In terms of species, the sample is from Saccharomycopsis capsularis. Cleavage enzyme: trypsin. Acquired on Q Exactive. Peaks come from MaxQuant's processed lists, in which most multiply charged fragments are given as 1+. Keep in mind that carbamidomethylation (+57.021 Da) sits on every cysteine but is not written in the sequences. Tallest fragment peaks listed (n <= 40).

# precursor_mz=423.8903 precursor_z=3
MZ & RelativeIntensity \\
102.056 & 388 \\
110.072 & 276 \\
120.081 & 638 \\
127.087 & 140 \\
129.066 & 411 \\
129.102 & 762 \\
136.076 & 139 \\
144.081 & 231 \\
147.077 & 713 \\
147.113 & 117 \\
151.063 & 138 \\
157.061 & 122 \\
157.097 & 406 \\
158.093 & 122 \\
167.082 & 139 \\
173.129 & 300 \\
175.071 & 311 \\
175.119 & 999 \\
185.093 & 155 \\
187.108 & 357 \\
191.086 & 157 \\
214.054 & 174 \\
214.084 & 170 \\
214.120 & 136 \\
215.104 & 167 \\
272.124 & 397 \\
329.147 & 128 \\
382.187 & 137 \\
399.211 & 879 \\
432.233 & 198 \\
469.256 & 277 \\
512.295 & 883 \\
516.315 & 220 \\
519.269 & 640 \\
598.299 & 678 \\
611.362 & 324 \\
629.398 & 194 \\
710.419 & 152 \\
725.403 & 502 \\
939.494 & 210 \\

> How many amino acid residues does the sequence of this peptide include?
Number of residues: 12.

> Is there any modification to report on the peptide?
None.

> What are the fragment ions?
175.119: y1 | 399.211: y3 | 512.295: y4 | 611.362: y5 | 725.403: y6 | 939.494: y8 | 175.071: b2 | 158.093: y1-NH3 | 382.187: y3-NH3 | 157.061: b2-H2O | 214.084: b3-H2O | 147.077: a2 | 129.102: int(GV-CO) | 157.097: int(GV) | 187.108: int(VD-CO) | 214.120: int(VN) | 215.104: int(VD) | 272.124: int(GVD) | 329.147: int(DVN) | 110.072: imm(H)

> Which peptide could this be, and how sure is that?
SSGVDVNVISHR, 0.99

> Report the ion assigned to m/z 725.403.
m/z 725.403 is labelled y6, which refers to the last 6 residues (NVISHR), charge 1+.

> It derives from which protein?
Actin-related protein 3 (DASC09_028270, A0AAV5QL51, Saccharomycopsis crataegensis), residues 373 to 384.

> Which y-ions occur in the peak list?
y1, y3, y4, y5, y6 and y8.

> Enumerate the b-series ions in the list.
b2.